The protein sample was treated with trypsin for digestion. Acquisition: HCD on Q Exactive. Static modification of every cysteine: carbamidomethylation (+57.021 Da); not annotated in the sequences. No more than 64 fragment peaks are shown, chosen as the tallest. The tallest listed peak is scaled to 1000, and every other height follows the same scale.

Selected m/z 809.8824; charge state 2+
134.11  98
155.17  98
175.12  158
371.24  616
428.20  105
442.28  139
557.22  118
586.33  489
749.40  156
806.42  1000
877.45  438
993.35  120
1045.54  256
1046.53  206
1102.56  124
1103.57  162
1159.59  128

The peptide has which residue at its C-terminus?
Arginine (R)

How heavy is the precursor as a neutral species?
The m/z less the proton mass (1.00728), all multiplied by 2, is 1617.750 Da.

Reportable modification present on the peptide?
None.

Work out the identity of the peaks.
y1 (175.12), y3 (371.24), y4 (442.28), y6 (586.33), y7 (749.40), y8 (806.42), y9 (877.45), y11 (1045.54), y12 (1102.56), y12+i (1103.57), y13 (1159.59)

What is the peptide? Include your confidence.
SSGGGGGGGPAAGYGSAPVR (confidence 0.99)

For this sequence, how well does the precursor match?
Expected m/z 809.8820; deviation +0.4 ppm.

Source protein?
RRM domain-containing protein (TRIADDRAFT_63986, B3S0L3, Trichoplax adhaerens), residues 92 to 111.

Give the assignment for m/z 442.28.
The signal at m/z 442.28 is annotated y4: the last 4 residues (APVR), charge 1+.

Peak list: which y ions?
y1, y3, y4, y6, y7, y8, y9, y11, y12 and y13.